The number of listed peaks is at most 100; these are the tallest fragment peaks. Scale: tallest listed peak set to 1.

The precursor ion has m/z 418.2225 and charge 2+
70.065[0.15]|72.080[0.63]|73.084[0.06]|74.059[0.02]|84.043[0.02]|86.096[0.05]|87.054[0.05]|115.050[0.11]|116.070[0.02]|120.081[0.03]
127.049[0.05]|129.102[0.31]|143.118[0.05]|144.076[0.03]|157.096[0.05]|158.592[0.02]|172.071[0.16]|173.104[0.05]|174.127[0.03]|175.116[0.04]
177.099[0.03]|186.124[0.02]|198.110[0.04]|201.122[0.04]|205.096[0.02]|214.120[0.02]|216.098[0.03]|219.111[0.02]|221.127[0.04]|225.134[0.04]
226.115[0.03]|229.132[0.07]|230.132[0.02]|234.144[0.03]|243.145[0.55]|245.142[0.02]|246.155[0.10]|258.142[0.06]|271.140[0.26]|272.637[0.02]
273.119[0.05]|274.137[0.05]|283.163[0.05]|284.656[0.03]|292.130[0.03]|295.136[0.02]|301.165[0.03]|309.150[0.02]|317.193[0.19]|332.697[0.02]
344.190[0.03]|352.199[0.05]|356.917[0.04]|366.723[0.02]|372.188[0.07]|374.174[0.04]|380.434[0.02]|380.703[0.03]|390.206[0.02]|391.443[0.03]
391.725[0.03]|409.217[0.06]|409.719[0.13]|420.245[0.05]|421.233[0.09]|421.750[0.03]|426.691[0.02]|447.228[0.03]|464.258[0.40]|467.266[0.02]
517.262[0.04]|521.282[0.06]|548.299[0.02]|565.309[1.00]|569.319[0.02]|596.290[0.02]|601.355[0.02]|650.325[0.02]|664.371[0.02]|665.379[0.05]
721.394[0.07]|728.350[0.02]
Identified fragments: y1 at 175.116, y2 at 246.155, y3 at 317.193, y4 at 464.258, y5 at 565.309, y5++ at 283.163, y6 at 664.371, y6++ at 332.697, y7 at 721.394, b2 at 115.050, b3 at 172.071, b4 at 271.140, b5 at 372.188, y2-NH3 at 229.132, y4-NH3 at 447.228, y7-H2O++ at 352.199, y8-H2O++ at 380.703, a2 at 87.054, a3 at 144.076, a4 at 243.145, a5 at 344.190, precursor-H2O++ at 409.217, precursor-NH3++ at 409.719, int. GV-CO at 129.102, int. GV at 157.096, int. VT at 201.122, int. GGV at 214.120, int. FA at 219.111, int. GVT at 258.142, imm V at 72.080, imm T at 74.059, imm F at 120.081, imm V iso1 at 73.084
Candidates:
1. GGGVTFAAR [99%]
Matched intensity: 74%
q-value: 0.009
Protein: Large ribosomal subunit protein uL4 (rplD, A0A7L9GHW8)
Measured neutral mass: 834.430 Da
Residues the ladder does not order: none

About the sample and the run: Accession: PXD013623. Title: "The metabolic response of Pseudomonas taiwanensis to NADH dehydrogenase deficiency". Derived from Pseudomonas taiwanensis. Cells sampled at OD600 0.5, 2.5 and after glucose depletion; proteins extracted from biomass and prepared for shotgun proteomics by a published protocol; LC-MS on an Agilent 6550 iFunnel Q-TOF. Recorded for this sample: strain: VLB120; material: cells. Peptides were generated by digestion with trypsin. Acquisition was done on 6550 iFunnel Q-TOF LC/MS.